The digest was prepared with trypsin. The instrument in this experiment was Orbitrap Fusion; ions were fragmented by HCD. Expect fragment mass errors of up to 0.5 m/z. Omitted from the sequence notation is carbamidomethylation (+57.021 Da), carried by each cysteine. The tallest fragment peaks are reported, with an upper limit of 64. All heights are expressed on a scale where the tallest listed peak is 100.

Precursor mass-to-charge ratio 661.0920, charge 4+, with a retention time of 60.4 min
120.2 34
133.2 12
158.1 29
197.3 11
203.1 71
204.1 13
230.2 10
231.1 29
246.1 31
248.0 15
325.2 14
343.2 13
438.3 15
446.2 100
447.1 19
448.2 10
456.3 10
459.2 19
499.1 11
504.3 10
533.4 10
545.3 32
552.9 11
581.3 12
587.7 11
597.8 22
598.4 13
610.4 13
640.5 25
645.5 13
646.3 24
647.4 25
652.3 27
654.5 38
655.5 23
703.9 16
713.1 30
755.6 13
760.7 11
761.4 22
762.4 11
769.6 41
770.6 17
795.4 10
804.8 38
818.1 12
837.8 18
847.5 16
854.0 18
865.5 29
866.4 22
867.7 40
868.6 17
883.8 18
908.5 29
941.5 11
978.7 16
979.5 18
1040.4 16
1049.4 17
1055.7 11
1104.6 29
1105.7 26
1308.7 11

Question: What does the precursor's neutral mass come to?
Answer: The value is 2640.339 Da, the product of (m/z − 1.00728) and 4.

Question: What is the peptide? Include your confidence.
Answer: MVGGTSPGKGGSTHLGLPVFDTVAEAR - confident, 99%

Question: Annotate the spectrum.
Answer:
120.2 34 immonium F
133.2 12 ?
158.1 29 y1-NH3
197.3 11 ?
203.1 71 a2
204.1 13 ?
230.2 10 ?
231.1 29 b2
246.1 31 y2
248.0 15 ?
325.2 14 ?
343.2 13 ?
438.3 15 ?
446.2 100 y4 or b5
447.1 19 ?
448.2 10 ?
456.3 10 ?
459.2 19 ?
499.1 11 ?
504.3 10 y9^2
533.4 10 b6
545.3 32 y5
552.9 11 y10^2
581.3 12 ?
587.7 11 ?
597.8 22 ?
598.4 13 ?
610.4 13 ?
640.5 25 ?
645.5 13 ?
646.3 24 y6
647.4 25 ?
652.3 27 ?
654.5 38 ?
655.5 23 ?
703.9 16 b16-H2O^2 or y21^3
713.1 30 b16^2
755.6 13 ?
760.7 11 ?
761.4 22 y7
762.4 11 y7 iso1
769.6 41 b17^2
770.6 17 ?
795.4 10 ?
804.8 38 y25^3
818.1 12 b18^2
837.8 18 y26^3
847.5 16 ?
854.0 18 ?
865.5 29 ?
866.4 22 ?
867.7 40 b19^2
868.6 17 ?
883.8 18 ?
908.5 29 y8
941.5 11 b20^2
978.7 16 ?
979.5 18 ?
1040.4 16 ?
1049.4 17 b22^2
1055.7 11 ?
1104.6 29 y10
1105.7 26 ?
1308.7 11 ?

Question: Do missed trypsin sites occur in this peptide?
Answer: 1 left uncut: after K9.

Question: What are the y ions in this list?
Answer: y2, y5, y6, y7, y8, y9, y10, y25 and y26.

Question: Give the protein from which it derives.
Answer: Succinate--CoA ligase [ADP-forming] subunit alpha (sucD, A0AAX3WME1), residues 35 to 61.